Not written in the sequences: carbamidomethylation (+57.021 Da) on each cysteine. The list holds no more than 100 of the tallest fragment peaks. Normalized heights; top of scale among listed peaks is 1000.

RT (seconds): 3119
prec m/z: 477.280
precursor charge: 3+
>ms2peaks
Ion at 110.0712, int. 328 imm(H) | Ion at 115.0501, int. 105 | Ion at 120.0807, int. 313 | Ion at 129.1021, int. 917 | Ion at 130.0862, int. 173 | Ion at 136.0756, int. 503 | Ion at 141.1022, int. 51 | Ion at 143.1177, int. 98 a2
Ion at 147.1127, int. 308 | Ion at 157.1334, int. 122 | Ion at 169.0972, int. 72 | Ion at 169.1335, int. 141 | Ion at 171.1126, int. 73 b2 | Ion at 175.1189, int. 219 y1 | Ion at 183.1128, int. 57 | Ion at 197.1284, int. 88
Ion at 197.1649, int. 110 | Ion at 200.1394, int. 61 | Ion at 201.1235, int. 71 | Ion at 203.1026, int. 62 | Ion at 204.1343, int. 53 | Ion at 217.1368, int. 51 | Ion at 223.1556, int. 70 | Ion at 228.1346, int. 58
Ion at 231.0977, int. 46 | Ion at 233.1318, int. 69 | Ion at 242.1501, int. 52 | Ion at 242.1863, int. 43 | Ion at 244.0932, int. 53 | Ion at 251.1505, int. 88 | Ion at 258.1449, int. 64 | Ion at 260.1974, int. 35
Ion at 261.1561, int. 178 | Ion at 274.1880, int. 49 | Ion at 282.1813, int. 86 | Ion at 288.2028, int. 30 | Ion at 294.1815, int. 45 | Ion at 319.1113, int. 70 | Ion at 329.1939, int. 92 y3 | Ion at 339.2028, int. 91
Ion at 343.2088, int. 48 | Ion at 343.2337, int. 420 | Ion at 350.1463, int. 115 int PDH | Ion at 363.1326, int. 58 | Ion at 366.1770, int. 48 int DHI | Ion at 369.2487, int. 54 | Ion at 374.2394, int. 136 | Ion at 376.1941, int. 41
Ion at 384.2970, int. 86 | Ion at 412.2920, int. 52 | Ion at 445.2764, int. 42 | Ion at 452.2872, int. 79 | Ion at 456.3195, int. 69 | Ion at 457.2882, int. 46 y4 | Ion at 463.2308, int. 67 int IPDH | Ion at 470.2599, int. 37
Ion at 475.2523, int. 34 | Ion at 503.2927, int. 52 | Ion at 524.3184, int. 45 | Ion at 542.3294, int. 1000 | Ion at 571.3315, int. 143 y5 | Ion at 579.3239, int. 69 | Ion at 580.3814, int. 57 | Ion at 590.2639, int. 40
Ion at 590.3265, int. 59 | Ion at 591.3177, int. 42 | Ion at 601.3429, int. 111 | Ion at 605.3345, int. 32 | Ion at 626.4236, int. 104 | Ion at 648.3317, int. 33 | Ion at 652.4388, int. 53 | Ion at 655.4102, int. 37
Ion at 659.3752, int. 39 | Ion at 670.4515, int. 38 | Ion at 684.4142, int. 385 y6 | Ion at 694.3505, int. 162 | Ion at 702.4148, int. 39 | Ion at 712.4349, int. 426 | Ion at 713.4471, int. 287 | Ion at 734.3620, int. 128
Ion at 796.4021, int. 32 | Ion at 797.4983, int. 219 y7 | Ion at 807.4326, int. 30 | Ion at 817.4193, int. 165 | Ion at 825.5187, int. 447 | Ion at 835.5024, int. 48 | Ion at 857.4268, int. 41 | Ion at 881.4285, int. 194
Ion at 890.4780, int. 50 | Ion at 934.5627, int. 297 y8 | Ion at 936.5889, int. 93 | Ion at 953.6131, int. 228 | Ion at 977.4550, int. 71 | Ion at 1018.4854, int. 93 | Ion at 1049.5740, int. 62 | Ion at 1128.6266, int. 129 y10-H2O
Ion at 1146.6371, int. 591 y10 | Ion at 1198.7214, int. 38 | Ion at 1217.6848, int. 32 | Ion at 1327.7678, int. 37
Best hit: IGIPDHILNKPGR
Confidence: confident
Modifications: none | Elemental formula: C64H108N20O17 | Calculated monoisotopic mass: 1428.8201 Da | Intensity explained: 22% | Cleavages seen: 9 of 12 | Precursor neutral mass: 1428.818 Da

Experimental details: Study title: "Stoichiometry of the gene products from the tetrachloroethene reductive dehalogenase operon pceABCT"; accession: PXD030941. Protease used: trypsin. MS instrument: Orbitrap Exploris 480.